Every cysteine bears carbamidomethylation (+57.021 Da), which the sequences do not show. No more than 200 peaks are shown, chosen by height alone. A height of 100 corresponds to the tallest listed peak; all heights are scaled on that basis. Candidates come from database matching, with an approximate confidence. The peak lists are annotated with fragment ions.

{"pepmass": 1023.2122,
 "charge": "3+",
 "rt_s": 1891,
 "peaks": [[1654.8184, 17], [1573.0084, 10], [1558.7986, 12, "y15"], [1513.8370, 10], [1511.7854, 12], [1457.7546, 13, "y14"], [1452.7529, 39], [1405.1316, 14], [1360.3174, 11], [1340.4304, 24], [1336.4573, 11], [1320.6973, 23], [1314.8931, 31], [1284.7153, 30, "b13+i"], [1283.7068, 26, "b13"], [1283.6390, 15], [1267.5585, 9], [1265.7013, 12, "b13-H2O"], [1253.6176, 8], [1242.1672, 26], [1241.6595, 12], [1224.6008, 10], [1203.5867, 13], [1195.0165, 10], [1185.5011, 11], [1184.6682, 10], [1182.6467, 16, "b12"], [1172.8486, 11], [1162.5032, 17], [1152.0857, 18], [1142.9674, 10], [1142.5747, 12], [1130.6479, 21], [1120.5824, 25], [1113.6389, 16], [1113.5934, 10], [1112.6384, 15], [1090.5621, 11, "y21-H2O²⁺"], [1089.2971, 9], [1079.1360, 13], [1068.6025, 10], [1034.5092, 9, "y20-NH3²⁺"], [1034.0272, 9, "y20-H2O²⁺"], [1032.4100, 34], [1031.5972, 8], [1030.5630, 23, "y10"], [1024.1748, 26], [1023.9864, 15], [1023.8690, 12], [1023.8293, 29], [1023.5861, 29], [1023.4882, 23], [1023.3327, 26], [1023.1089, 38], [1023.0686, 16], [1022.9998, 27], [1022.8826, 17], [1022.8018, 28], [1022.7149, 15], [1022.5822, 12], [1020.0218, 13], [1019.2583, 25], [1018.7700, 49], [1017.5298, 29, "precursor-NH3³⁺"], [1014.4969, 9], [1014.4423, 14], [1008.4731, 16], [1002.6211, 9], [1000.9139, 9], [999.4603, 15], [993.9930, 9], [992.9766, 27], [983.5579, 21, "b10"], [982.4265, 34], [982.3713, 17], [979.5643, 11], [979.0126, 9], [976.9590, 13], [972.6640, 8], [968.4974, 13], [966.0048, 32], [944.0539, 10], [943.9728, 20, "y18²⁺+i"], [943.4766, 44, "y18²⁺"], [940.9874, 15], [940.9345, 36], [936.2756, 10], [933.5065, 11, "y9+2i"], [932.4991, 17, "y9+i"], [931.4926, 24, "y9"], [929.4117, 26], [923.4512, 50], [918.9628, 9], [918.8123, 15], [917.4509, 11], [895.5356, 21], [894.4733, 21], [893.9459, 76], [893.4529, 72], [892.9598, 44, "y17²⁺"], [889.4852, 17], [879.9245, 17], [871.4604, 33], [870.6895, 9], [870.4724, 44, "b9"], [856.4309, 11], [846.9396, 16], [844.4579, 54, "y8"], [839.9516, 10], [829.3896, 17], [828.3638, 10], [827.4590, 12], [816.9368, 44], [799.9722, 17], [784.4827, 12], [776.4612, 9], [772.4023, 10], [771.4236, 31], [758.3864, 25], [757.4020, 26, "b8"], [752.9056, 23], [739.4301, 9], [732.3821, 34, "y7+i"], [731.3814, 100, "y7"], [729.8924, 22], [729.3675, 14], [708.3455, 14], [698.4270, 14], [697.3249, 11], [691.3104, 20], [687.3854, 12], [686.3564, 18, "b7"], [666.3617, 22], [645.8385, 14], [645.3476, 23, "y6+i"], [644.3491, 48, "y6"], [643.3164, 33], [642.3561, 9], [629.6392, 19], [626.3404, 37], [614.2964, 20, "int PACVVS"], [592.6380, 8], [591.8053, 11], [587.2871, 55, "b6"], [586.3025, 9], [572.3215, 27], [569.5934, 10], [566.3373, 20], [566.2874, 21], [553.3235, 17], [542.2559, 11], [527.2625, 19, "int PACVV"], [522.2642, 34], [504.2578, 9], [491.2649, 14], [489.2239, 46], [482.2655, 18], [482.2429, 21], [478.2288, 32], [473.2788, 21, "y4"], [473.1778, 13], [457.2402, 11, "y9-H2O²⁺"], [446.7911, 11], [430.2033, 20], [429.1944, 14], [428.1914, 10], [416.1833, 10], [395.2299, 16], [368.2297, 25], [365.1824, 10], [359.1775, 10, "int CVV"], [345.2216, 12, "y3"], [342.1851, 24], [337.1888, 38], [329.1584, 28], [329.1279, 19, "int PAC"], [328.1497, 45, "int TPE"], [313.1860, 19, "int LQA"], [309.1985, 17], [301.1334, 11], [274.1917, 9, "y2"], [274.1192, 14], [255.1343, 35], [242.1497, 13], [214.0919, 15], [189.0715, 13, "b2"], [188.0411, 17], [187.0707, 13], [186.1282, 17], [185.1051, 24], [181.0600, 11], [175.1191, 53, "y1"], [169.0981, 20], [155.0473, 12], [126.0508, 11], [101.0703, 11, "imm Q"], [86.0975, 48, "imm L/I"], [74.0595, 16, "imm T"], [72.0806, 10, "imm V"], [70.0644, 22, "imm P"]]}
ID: MGVEAVVALLQATPETPACVVSLSGNQAVR (99%)
Calculated mass: 3066.5842 Da
Precursor mass error: +10.0 ppm
Matched intensity: 28%
Bond coverage: 19 of 29
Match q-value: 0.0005
Protein's organism: Equus caballus

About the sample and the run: Organism(s): Equus caballus. The sample: material: spermatozoa; method: reversed-phase UHPLC, positive ESI, Q-TOF, auto MS/MS, label-free. Proteins were subjected to digestion with trypsin. Precursor fragmentation: CID.